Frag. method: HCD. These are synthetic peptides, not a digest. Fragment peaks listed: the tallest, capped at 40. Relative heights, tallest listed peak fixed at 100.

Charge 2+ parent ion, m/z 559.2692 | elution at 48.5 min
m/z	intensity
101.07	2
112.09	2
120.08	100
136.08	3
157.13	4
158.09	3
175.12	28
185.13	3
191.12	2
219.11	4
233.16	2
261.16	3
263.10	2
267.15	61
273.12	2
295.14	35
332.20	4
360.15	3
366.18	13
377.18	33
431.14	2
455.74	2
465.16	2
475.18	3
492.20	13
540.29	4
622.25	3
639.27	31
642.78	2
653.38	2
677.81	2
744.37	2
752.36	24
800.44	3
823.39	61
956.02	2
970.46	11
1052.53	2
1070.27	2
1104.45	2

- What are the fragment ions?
  112.09 = immonium R-NH3, 120.08 = immonium F, 157.13 = internal AL-CO, 158.09 = y1-NH3, 175.12 = y1, 185.13 = internal AL, 191.12 = internal FA-CO, 219.11 = internal FA, 233.16 = internal LF-CO, 261.16 = internal LF, 263.10 = internal FD, 267.15 = a2, 273.12 = y2-NH3, 295.14 = b2, 332.20 = internal FAL, 360.15 = y3-NH3, 366.18 = b3, 377.18 = y3, 465.16 = internal FDSD, 475.18 = y4-NH3, 492.20 = y4, 622.25 = y5-NH3, 639.27 = y5, 752.36 = y6, 823.39 = y7, 970.46 = y8

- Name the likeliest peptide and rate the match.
  FFALFDSDR
Reliability: secure

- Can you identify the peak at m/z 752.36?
  m/z 752.36 is assigned as y6, that is, the last 6 residues (LFDSDR), charge 1+.

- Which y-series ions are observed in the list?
  y1, y3, y4, y5, y6, y7 and y8.